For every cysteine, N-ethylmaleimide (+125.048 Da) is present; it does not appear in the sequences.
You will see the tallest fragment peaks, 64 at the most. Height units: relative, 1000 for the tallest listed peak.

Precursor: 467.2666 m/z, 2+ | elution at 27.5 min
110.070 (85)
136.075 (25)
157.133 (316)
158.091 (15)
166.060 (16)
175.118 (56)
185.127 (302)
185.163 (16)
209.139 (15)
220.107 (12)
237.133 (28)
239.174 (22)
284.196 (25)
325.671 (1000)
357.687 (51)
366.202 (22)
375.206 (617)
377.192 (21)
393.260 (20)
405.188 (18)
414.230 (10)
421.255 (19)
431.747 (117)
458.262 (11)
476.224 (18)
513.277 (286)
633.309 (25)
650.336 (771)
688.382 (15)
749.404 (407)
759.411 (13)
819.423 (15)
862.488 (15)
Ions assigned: 110.070 = imm. H, 157.133 = a2, 158.091 = y1-NH3, 175.118 = y1, 185.127 = b2, 209.139 = int. VH-CO, 237.133 = int. VH, 284.196 = b3, 325.671 = y6++, 366.202 = y7-H2O++, 375.206 = y7++, 393.260 = a4, 405.188 = int. HD[Dehydrated]GL, 421.255 = b4, 431.747 = y8++, 458.262 = precursor-H2O++, 513.277 = y5, 633.309 = y6-NH3, 650.336 = y6, 688.382 = b7, 749.404 = y7, 759.411 = b8, 862.488 = y8
Proposed sequence: ALVHD[Dehydrated]GLAR
P(correct): 0.85
PTMs: dehydration on D5; Theoretical neutral mass: 932.5192 Da; Explained intensity: 95%; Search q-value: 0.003; Measured neutral mass: 932.519 Da; Stretches of unproven order: D5-L7

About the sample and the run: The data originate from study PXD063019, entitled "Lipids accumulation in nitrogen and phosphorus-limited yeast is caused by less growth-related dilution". Species listed for the study: Yarrowia lipolytica and Rhodotorula toruloides. Recorded for this sample: strain: IFO0880; material: cells; method: label-free data-dependent acquisition, Orbitrap Fusion Lumos. Enzymatic digestion was performed using trypsin. Fragmentation used: HCD.